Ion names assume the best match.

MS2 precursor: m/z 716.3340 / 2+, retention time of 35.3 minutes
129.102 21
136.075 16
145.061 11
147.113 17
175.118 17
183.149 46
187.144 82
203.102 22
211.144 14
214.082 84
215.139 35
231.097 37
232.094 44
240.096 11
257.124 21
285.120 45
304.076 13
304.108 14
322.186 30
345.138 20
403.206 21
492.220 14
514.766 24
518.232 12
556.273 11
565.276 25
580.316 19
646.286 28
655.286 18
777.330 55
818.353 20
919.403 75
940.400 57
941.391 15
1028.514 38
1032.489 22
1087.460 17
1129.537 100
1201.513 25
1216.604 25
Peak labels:
147.113 y(1) +K
492.220 y(4) +DTE
655.286 y(5) +Y
818.353 y(6) +Y
919.403 y(7) +T
1032.489 y(8) +I
1129.537 y(9) +P
565.276 y(9)++
145.061 b(2) +SG
232.094 b(3) +S
129.102 y(1)-H2O
556.273 y(9)-H2O++
214.082 b(3)-H2O
285.120 b(4)-H2O
183.149 int(PI-CO)
187.144 int(IT-CO)
211.144 int(PI)
215.139 int(IT)
136.075 imm Y
Top candidate: SGSAPITYYDTEK (prob. 0.99)
Modified residues: none
Elemental formula: C63H94N14O24
Error: -2.2 ppm
Explained intensity: 57%
Backbone bonds with an ion: 9 of 12
Neutral mass: 1430.653 Da
Probable co-eluting peptide: TENFYMQDNNR (2+, m/z 716.30): y(1) 175.118, b(2) 231.097, b(3) 345.138, y(3) 403.206, y(4) 518.232, y(5) 646.286, y(6) 777.330, y(8) 1087.460

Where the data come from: The sample analysed here came from Maribacter sp. MAR_2009_72. Sample conditions: strain: MAR_2009_72 (DSM 29384); material: cells; medium: HaHa_100V with 0.3 g/L casamino acids; treatment: galactose; dose: 2 g/L; time: harvest at OD600 0.25. Enzymatic digestion was performed using trypsin. The mass spectrometer used was Q Exactive HF, with HCD as the fragmentation method.